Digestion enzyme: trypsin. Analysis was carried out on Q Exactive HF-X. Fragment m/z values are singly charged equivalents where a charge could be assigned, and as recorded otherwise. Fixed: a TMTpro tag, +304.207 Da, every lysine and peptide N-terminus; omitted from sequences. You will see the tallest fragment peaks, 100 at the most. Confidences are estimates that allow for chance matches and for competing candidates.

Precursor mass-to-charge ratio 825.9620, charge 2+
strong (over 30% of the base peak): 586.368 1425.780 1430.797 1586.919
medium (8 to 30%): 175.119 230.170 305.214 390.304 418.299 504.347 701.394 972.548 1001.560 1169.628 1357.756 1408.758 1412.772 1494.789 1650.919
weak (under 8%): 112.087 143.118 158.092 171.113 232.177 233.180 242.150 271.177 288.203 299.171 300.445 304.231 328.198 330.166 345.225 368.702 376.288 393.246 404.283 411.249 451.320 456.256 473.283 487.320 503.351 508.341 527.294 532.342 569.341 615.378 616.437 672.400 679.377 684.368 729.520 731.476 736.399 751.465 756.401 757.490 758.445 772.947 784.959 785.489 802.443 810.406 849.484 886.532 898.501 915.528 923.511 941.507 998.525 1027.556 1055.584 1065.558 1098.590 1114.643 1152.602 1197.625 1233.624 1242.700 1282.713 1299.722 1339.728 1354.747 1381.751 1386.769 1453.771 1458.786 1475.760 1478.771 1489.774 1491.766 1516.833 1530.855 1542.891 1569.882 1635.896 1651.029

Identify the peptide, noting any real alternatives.
1. LNM[Oxidation]GITDLQGLR, 0.99

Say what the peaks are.
y(1)+: 175.119
y(2)+: 288.203
y(3)+: 345.225
y(4)+: 473.283
y(5)+: 586.368
y(6)+: 701.394
y(7)+: 802.443
y(8)+: 915.528
y(9)+: 972.548
y(11)+: 1233.624
b(1)+: 418.299
b(2)+: 532.342
b(3)+: 679.377
b(4)+: 736.399
b(5)+: 849.484
b(7)+: 1065.558
y(1)-NH3+: 158.092
y(2)-NH3+: 271.177
y(3)-NH3+: 328.198
y(4)-NH3+: 456.256
y(5)-NH3+: 569.341
y(6)-NH3+: 684.368
y(8)-NH3+: 898.501
y(10)-CH4SO+: 1055.584
y(11)-CH4SO+: 1169.628
b(3)-CH4SO+: 615.378
b(4)-CH4SO+: 672.400
b(5)-CH4SO+: 785.489
b(6)-CH4SO+: 886.532
b(7)-CH4SO+: 1001.560
b(8)-CH4SO+: 1114.643
b(9)-CH4SO+: 1242.700
b(10)-CH4SO+: 1299.722
b(11)-H2O+: 1458.786
a(1)+: 390.304
a(2)+: 504.347
parent+: 1650.919
int. LQG: 299.171
int. ITD: 330.166
Imm-R-NH3: 112.087
whole tag: 305.214

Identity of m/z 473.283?
The signal at m/z 473.283 corresponds to y(4)+, namely the last 4 residues (QGLR), charge 1+.

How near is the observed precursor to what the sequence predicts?
Calc. m/z 825.9620, error -0.1 ppm.

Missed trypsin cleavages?
No missed cleavages.

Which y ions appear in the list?
y1, y2, y3, y4, y5, y6, y7, y8, y9 and y11.